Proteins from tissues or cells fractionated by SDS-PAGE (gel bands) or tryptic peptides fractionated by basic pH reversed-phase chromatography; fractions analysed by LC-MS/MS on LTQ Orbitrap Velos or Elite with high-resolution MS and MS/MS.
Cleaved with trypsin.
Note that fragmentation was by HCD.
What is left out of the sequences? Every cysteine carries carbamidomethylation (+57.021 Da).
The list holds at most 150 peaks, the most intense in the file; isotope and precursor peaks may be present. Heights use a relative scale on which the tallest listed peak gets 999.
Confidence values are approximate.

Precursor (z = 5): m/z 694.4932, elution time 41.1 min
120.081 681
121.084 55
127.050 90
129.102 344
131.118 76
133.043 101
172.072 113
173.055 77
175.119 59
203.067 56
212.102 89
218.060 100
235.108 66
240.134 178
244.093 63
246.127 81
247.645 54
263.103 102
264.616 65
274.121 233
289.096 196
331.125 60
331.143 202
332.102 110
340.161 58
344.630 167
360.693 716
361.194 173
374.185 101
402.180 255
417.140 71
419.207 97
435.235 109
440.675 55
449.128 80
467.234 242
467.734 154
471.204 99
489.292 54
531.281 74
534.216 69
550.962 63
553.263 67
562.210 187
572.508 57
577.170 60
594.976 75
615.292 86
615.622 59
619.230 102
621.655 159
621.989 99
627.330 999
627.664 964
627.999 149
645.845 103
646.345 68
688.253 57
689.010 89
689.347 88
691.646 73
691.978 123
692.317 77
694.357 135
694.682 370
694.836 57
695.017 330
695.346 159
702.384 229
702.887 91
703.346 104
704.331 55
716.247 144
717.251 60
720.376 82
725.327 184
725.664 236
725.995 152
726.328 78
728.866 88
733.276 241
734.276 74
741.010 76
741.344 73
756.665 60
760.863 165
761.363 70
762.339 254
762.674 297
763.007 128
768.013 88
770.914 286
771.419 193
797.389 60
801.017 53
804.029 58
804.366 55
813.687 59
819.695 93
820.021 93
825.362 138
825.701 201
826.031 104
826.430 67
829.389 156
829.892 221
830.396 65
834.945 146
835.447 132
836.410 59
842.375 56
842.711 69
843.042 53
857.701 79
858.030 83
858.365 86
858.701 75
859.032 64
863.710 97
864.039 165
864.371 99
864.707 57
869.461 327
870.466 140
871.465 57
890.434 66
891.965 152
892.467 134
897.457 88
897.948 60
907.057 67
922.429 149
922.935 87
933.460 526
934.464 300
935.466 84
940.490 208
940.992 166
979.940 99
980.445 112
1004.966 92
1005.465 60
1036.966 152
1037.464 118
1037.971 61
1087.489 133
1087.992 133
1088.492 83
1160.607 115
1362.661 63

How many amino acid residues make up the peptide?
29 residues.

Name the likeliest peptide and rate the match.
{"LCGACGNFDGDQTNDWHDSQEKPAM[Oxidation]EKWR": 0.99}

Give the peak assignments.
120.08 is imm(F) | 121.08 is imm(F) M+1 | 133.04 is imm(C(cam)) | 175.12 is y1 | 246.13 is a2 | 274.12 is b2 | 289.10 is int CGA | 331.13 is int TND | 331.14 is b3 | 332.10 is int CGN | 374.19 is y5-H2O^2 | 402.18 is b4 | 435.24 is y7-CH4SO^2 | 449.13 is int CGAC | 467.23 is y7^2 | 467.73 is y7^2 M+1 | 489.29 is y3 | 531.28 is y8^2 | 534.22 is a5 | 553.26 is y13^3 | 562.21 is b5 | 615.29 is y14^3 | 615.62 is y14^3 M+1 | 619.23 is b6 | 691.65 is y16^3 | 691.98 is y16^3 M+1 | 692.32 is y16^3 M+2 | 703.35 is y11^2 | 716.25 is b7-NH3 | 717.25 is b7-NH3 M+1 | 725.33 is y17^3 | 725.66 is y17^3 M+1 | 726.00 is y17^3 M+2 | 726.33 is y17^3 M+3 | 728.87 is y12-CH4SO^2 | 733.28 is b7 | 734.28 is b7 M+1 | 760.86 is y12^2 | 761.36 is y12^2 M+1 | 768.01 is y18^3 | 797.39 is y13-CH4SO^2 | 825.36 is y20^3 | 825.70 is y20^3 M+1 | 826.03 is y20^3 M+2 | 829.39 is y13^2 | 829.89 is y13^2 M+1 | 830.40 is y13^2 M+2 | 836.41 is y6 | 863.71 is y21^3 | 864.04 is y21^3 M+1 | 864.37 is y21^3 M+2 | 864.71 is y21^3 M+3 | 869.46 is y7-CH4SO | 870.47 is y7-CH4SO M+1 | 871.47 is y7-CH4SO M+2 | 890.43 is y14-CH4SO^2 | 922.43 is y14^2 | 922.94 is y14^2 M+1 | 933.46 is y7 | 934.46 is y7 M+1 | 935.47 is y7 M+2 | 979.94 is y15^2 | 980.45 is y15^2 M+1 | 1004.97 is y16-CH4SO^2 | 1005.47 is y16-CH4SO^2 M+1 | 1036.97 is y16^2 | 1037.46 is y16^2 M+1 | 1037.97 is y16^2 M+2 | 1087.49 is y17^2 | 1087.99 is y17^2 M+1 | 1088.49 is y17^2 M+2

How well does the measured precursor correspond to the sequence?
The calculated m/z is 694.4944, so the error is -1.7 ppm.

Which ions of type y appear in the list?
y1, y3, y6, y7, y8, y11, y12, y13, y14, y15, y16, y17, y18, y20 and y21.

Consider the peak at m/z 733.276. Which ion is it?
Peak m/z 733.276 -> b7: the first 7 residues (LCGACGN), charge 1+.

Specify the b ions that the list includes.
b2, b3, b4, b5, b6 and b7.